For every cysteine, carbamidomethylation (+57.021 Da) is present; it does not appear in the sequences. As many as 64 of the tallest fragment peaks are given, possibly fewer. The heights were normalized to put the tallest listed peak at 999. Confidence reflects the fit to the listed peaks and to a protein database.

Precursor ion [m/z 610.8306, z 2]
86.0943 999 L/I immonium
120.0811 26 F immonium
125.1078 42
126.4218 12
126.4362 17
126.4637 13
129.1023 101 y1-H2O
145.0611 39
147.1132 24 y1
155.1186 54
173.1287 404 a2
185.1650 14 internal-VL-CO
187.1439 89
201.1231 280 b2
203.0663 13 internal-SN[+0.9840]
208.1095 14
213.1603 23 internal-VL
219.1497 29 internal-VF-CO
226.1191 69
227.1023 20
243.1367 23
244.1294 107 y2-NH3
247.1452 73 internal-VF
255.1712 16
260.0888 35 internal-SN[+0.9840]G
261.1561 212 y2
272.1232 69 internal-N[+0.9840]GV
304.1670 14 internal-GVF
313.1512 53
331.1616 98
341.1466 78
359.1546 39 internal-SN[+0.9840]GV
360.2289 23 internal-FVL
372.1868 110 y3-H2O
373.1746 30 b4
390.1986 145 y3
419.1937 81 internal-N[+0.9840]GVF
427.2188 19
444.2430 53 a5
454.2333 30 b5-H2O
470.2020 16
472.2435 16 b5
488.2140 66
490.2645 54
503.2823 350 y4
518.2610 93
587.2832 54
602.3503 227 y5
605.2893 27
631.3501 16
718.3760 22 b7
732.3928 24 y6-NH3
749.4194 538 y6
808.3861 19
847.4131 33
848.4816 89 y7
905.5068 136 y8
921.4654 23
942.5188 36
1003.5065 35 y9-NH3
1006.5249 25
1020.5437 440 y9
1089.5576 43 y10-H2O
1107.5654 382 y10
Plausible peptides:
* LSN[+0.9840]GVFVLENK | 99%
Formula: C55H89N13O18
Error: +1.5 ppm
Cleavages seen: 10 of 10
Source protein: Alpha-mannosidase (SMACR_00353, A0A8S8ZHH8)
Position in protein: 715-725
Taxon: Sordaria macrospora

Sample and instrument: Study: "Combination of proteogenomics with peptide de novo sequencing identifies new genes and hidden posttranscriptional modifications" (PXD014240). The origin of the sample is Sordaria macrospora. Conditions of this sample: strain: R19027 (wild type); genotype: wild type; genome: PRJNA391581; material: mycelium; time: 7 days; medium: BMM liquid medium; method: trypsin digestion, pH 8. Proteolytic enzyme: trypsin.